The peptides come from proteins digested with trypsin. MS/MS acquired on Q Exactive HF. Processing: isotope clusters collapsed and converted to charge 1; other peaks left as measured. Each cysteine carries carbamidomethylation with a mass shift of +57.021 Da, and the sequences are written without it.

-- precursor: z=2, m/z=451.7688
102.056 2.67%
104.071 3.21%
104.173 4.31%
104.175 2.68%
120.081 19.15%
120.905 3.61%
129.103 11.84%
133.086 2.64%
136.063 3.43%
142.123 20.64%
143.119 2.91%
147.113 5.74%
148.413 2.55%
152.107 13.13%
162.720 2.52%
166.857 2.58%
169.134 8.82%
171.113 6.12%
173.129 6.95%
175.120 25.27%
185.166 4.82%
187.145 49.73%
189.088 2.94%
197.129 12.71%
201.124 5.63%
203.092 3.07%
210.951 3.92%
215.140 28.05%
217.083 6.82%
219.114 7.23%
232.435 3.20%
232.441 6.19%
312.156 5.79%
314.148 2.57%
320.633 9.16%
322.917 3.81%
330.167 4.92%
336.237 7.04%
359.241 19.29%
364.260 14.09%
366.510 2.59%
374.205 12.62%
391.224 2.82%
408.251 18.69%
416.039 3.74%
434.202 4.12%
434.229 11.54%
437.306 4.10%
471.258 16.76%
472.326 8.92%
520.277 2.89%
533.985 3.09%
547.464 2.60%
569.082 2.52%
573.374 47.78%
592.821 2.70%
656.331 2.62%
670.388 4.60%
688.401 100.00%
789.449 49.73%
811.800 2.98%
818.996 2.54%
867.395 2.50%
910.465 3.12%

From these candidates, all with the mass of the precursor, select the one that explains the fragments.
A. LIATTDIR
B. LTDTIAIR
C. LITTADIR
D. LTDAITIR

Selected: B, LTDTIAIR.

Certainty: very strong
Annotated peaks: 175.120 y_1 | 359.241 y_3 | 472.326 y_4 | 573.374 y_5 | 688.401 y_6 | 789.449 y_7 | 215.140 b_2 | 330.167 b_3 | 670.388 y_6-H2O | 197.129 b_2-H2O | 312.156 b_3-H2O | 187.145 a_2 | 189.088 internal TD-CO | 217.083 internal TD